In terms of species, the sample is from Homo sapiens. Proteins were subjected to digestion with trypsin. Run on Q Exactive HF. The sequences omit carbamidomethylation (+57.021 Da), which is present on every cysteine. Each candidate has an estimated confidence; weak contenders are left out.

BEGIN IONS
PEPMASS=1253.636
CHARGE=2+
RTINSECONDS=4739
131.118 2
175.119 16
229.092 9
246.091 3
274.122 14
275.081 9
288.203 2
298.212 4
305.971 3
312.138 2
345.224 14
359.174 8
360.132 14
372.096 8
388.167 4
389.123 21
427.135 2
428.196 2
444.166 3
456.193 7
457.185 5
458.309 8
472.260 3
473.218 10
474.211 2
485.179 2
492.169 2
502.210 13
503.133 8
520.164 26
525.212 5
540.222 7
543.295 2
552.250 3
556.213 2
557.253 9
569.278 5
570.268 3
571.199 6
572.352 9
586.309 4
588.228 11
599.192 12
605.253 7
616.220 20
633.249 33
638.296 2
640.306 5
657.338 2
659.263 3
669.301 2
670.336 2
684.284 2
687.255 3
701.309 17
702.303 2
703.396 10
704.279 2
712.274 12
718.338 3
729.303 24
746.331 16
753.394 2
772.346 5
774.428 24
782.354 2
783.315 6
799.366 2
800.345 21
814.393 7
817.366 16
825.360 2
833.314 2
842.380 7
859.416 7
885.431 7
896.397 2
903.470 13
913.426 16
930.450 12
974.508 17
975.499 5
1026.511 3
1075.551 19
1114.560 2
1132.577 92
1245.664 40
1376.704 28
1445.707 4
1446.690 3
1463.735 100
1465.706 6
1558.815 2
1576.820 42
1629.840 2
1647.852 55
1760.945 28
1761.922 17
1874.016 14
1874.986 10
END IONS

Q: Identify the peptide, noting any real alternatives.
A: ICNNMLLAISMIGTAEAMNLGIR
Reliability: high, 99%

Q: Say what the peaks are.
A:
- 175.119: y_1
- 229.092: NN internal
- 246.091: NM internal
- 274.122: b_2
- 275.081: CN internal
- 288.203: y_2
- 298.212: LLA internal
- 345.224: y_3
- 359.174: NML internal
- 360.132: NNM internal
- 388.167: b_3
- 389.123: CNN internal
- 458.309: y_4
- 472.260: NMLL internal
- 473.218: NNML internal
- 474.211: a_4
- 485.179: b_4-NH3
- 502.210: b_4
- 520.164: CNNM internal
- 572.352: y_5
- 605.253: a_5
- 616.220: b_5-NH3
- 633.249: b_5
- 703.396: y_6
- 718.338: a_6
- 729.303: b_6-NH3
- 746.331: b_6
- 774.428: y_7
- 859.416: b_7
- 903.470: y_8
- 913.426: b_8-NH3
- 930.450: b_8
- 974.508: y_9
- 1026.511: b_9-NH3
- 1075.551: y_10
- 1114.560: y_11-H2O
- 1132.577: y_11
- 1245.664: y_12
- 1376.704: y_13
- 1463.735: y_14
- 1558.815: y_15-H2O
- 1576.820: y_15
- 1629.840: y_16-H2O
- 1647.852: y_16
- 1760.945: y_17
- 1874.016: y_18

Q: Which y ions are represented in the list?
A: y1, y2, y3, y4, y5, y6, y7, y8, y9, y10, y11, y12, y13, y14, y15, y16, y17 and y18.

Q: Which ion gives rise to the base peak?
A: m/z 1463.735: y_14, the last 14 residues (SMIGTAEAMNLGIR), charge 1+.

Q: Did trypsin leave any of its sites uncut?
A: Count: 0.

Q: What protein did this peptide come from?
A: 3-hydroxyisobutyrate dehydrogenase, mitochondrial (HIBADH, P31937), residues 210 to 232.